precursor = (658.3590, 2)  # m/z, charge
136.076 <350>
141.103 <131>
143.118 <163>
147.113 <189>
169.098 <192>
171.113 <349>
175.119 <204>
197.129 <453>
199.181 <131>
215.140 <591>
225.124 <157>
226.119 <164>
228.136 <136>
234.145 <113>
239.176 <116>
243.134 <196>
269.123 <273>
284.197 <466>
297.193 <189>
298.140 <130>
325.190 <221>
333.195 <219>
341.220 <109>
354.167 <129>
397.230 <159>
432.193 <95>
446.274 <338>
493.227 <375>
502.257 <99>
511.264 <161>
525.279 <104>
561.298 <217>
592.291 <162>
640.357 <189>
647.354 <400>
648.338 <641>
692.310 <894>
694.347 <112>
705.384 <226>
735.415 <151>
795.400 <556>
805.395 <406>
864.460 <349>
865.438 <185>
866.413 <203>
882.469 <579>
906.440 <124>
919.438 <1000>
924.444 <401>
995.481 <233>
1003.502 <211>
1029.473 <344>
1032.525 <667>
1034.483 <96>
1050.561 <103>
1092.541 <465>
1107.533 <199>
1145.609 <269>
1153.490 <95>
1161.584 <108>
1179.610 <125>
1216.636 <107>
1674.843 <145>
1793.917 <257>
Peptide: VALLNIGEEETK
Reliability: firm
Lower-ranked matches: none in contention
Modifications: none | Molecular formula: C57H98N14O21 | Protein: Phosphate acyltransferase (plsX, A0ABD0BKH0) | Protein's organism: Enterobacter cloacae | Observed mass: 1314.703 Da
Peak identities: 143.118 a2, 147.113 y1, 171.113 b2, 284.197 b3, 341.220 int(LLN), 692.310 y6, 805.395 y7, 919.438 y8, 1032.525 y9, 1145.609 y10, 1216.636 y11

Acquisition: The sample comes from Enterobacter cloacae. Conditions of this sample: strain: ATCC 23355; material: cell lysate; extract: streptavidin enrichment of click-labelled proteins. The digesting enzyme was trypsin. Instrument used: Q Exactive Plus. Fragments with a clear isotope pattern were recalculated as singly charged ions.